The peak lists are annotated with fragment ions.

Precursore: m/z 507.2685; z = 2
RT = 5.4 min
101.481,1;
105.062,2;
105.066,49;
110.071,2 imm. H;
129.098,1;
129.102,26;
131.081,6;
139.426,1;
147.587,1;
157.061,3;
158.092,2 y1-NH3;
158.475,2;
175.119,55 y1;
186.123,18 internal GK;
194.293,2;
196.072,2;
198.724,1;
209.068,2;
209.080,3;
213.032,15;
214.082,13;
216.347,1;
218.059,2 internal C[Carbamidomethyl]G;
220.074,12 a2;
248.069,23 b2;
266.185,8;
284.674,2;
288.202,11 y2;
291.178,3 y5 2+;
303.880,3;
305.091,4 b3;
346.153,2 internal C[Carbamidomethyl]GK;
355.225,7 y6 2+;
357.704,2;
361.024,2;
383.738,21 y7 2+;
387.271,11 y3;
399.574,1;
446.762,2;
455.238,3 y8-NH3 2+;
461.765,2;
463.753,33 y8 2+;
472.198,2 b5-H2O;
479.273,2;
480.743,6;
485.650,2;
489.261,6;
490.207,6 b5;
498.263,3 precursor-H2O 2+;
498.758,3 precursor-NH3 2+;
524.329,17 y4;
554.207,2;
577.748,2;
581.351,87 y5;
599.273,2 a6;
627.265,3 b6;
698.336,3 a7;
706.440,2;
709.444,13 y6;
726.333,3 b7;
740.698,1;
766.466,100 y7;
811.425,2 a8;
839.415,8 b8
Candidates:
#1 SC[Carbamidomethyl]GKGHVIR - near certain, 99%
Modifications: carbamidomethylation on C2
Precursor error: -1.2 ppm
From protein: Spondin-1 (SPON1, Q9HCB6)
Residues: 683-691
Protein's organism: Homo sapiens
Measured neutral mass: 1012.522 Da

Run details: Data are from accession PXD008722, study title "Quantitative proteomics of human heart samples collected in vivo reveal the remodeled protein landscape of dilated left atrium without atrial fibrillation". Sampled organism(s): Homo sapiens. Sample details: material: right atrium biopsy; clinical group: mitral valve regurgitation; fraction: 1. Enzyme used for proteolysis: trypsin. Which instrument and fragmentation? Q Exactive and HCD.